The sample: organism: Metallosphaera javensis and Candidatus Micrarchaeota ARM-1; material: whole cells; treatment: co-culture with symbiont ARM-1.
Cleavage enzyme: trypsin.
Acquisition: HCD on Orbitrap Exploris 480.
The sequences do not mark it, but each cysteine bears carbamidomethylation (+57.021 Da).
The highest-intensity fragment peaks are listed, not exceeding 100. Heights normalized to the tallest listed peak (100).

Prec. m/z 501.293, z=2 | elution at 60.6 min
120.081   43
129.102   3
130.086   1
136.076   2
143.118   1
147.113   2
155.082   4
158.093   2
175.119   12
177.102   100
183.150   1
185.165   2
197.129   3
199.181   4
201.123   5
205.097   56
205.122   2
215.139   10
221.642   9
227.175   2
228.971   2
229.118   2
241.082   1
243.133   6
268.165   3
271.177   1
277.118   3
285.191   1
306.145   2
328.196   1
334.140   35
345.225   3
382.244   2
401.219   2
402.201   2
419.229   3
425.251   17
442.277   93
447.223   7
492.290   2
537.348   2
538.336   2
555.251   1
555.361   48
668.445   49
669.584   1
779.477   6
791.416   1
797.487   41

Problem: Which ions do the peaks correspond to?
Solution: 175.119 y1 +R; 345.225 y3 +GL; 442.277 y4 +P; 221.642 y4++; 555.361 y5 +I; 668.445 y6 +I; 797.487 y7 +E; 205.097 b2 +GF; 334.140 b3 +E; 447.223 b4 +I; 158.093 y1-NH3; 271.177 y2-NH3; 328.196 y3-NH3; 425.251 y4-NH3; 538.336 y5-NH3; 779.477 y7-H2O; 177.102 a2; 306.145 a3; 419.229 a4; 492.290 p-H2O++; 155.082 int(PG); 199.181 int(II-CO); 215.139 int(EI-CO); 227.175 int(II); 243.133 int(EI); 268.165 int(IPG); 277.118 int(FE); 120.081 imm. F

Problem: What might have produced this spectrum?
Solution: GFEIIPGLR (prob. 0.99)

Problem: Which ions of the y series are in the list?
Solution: y1, y3, y4, y5, y6 and y7.

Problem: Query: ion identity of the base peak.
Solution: m/z 177.102, ion a2, the first 2 residues (GF), charge 1+, minus CO.

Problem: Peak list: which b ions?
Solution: b2, b3 and b4.

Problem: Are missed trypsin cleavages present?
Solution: None were missed.